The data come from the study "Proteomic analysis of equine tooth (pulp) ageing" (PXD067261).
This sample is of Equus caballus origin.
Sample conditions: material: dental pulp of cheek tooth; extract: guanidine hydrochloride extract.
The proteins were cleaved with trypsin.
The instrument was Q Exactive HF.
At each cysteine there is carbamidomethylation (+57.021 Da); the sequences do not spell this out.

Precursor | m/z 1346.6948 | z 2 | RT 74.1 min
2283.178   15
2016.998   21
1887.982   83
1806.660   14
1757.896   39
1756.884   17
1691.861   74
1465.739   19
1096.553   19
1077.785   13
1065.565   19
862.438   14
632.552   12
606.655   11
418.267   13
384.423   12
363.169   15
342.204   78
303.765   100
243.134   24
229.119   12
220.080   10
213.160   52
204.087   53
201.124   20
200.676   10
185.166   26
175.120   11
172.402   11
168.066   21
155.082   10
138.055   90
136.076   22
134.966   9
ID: LTGGFTVEPVPEGAQLSFGNFAQLGR (0.90)
PTMs: none
Elemental formula: C122H186N32O37
Error: +3.5 ppm
Cleavages seen: 7 of 25
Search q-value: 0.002
Protein match: Basement membrane-specific heparan sulfate proteoglycan core protein (HSPG2, F7DMY7)
Position in protein: 1389-1414
Protein's organism: Equus caballus
Observed mass: 2691.375 Da
Order not fixed by the main ion series: L1-V7, E8-V10, P11-E12, G13-L16, S17-F18, N20-G25
Peak assignments:
- y1, 175.120
- int(TGGF), 363.169
- y8, 862.438
- y10, 1096.553
- y14, 1465.739
- y16, 1691.861
- b19, 1887.982
- y19, 2016.998